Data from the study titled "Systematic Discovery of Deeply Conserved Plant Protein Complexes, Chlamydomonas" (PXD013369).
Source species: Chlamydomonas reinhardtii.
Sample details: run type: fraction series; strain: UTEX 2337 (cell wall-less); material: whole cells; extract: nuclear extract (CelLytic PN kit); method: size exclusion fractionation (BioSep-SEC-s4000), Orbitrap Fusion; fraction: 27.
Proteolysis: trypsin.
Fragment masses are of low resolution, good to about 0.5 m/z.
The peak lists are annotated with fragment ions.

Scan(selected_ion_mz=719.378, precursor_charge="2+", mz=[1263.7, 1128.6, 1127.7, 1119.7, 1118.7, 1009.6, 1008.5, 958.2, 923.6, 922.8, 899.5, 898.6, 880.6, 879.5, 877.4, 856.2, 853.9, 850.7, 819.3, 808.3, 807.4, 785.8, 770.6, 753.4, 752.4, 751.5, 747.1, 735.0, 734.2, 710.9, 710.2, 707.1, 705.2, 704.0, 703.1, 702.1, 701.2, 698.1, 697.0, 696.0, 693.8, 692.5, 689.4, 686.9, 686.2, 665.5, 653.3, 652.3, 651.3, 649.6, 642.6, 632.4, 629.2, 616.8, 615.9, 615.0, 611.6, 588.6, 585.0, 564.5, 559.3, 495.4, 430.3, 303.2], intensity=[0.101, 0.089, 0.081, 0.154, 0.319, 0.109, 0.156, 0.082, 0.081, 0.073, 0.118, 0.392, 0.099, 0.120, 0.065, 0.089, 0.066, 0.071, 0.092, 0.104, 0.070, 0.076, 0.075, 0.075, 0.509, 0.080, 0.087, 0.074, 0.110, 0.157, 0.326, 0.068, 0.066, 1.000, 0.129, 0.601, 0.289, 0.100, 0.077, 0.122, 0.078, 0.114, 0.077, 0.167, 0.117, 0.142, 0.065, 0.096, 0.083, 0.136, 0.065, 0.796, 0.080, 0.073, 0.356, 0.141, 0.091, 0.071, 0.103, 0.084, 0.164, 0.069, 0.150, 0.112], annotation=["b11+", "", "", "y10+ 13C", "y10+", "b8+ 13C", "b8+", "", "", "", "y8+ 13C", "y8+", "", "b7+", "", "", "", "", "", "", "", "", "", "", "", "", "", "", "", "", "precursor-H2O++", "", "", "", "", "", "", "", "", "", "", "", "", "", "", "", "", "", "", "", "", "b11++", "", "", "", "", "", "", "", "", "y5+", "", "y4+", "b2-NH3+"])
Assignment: YRGYPIEELAAR
Probability correct: 0.90
Calculated mass: 1436.7412 Da
Cleavages seen: 5 of 11
Protein match: Citrate synthase (CHLRE_03g149100v5, A0A2K3DVJ7)
Position in protein: 104-115
Protein's organism: Chlamydomonas reinhardtii
Neutral mass: 1436.741 Da